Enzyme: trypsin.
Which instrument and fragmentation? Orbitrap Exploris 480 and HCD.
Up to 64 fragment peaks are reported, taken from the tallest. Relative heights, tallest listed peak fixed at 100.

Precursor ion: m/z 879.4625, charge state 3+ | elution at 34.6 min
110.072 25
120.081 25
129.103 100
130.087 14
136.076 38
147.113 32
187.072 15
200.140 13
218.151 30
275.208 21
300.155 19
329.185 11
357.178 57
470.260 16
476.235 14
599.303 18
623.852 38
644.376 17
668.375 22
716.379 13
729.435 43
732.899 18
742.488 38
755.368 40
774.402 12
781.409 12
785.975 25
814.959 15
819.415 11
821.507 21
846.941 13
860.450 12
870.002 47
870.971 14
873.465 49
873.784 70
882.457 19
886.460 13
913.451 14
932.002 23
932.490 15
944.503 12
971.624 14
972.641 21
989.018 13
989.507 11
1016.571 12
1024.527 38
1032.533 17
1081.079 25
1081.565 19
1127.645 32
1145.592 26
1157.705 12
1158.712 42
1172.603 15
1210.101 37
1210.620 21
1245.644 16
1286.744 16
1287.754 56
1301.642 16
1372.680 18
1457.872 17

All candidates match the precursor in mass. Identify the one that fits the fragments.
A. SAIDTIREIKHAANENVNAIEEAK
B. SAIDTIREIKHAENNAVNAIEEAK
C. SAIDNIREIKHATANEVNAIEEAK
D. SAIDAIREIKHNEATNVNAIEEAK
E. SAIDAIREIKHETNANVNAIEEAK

B. For the b and y ions, the match counts are 20 for A, 24 for B, 13 for C, 13 for D and 15 for E.

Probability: 99%
Fragment assignments: 110.072 imm(H), 129.103 y1-H2O, 130.087 y1-NH3, 147.113 y1, 200.140 y2-H2O, 218.151 y2, 300.155 internal-AID, 329.185 y3-H2O, 476.235 y4, 623.852 b11-H2O++, 668.375 b12++, 732.899 b13++, 755.368 y14++, 774.402 y7, 781.409 b14-NH3++, 819.415 y15++, 846.941 b15++, 873.465 y8, 873.784 prec-NH3+++, 882.457 b16++, 886.460 b8, 932.002 b17++, 944.503 y9, 989.018 b18++, 1024.527 b19++, 1081.079 b20++, 1127.645 b10, 1145.592 b21++, 1172.603 y11, 1210.101 b22++, 1245.644 b23++, 1301.642 y12, 1372.680 y13